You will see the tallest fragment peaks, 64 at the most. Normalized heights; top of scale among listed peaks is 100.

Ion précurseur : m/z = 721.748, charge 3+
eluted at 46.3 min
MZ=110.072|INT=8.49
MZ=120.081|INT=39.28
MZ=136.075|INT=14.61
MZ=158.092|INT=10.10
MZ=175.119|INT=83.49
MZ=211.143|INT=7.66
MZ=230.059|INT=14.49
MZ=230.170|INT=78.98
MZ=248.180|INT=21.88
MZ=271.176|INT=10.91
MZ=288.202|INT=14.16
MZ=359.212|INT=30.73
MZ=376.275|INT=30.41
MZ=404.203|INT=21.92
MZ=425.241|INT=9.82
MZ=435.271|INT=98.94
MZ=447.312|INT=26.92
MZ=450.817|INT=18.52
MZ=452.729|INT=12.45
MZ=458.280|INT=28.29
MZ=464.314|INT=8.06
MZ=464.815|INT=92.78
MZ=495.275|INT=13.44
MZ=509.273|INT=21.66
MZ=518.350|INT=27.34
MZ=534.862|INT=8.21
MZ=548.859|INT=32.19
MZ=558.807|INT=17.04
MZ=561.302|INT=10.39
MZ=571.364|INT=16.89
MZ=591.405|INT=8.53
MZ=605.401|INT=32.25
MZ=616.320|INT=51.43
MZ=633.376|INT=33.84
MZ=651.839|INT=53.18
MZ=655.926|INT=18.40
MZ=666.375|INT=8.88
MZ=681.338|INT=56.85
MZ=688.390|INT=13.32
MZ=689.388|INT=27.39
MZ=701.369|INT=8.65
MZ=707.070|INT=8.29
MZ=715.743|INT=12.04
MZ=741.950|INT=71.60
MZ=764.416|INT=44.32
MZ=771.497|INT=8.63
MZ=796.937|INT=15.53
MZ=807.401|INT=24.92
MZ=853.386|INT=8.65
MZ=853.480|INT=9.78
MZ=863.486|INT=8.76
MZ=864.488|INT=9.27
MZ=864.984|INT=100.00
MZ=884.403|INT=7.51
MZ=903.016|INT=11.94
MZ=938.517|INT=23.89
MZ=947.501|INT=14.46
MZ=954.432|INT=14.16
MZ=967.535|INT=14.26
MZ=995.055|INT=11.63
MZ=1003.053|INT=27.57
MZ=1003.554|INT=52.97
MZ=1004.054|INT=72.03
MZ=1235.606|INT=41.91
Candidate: (+229.16)-EVIK(+229.16)PALTGDMDFIR
Probability correct: 99%
PTMs: a TMT 6/10/11-plex tag on the N-terminus and a TMT 6/10/11-plex tag on K4 | Formula: C92[13C]8H165N21[15N]2O27S | Calculated mass: 2162.2175 Da | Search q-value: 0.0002 | Organism: Oceanidesulfovibrio marinus
Marked peaks:
175.119	y1
288.202	y2
435.271	y3
681.338	y5
853.386	y7
954.432	y8
1235.606	y11
796.937	y12 2+
853.480	y13 2+
903.016	y14 2+
359.212	b1
458.280	b2
571.364	b3
464.815	b4 2+
548.859	b6 2+
605.401	b7 2+
655.926	b8 2+
741.950	b10 2+
864.984	b12 2+
938.517	b13 2+
995.055	b14 2+
158.092	y1-NH3
271.176	y2-NH3
715.743	precursor-H2O 3+
120.081	imm(F)
230.170	tag ion

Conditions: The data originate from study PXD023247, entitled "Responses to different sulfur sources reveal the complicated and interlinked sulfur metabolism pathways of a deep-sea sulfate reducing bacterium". Species sampled: Oceanidesulfovibrio marinus. Digestion enzyme: trypsin. Instrument and fragmentation method: Q Exactive Plus, HCD.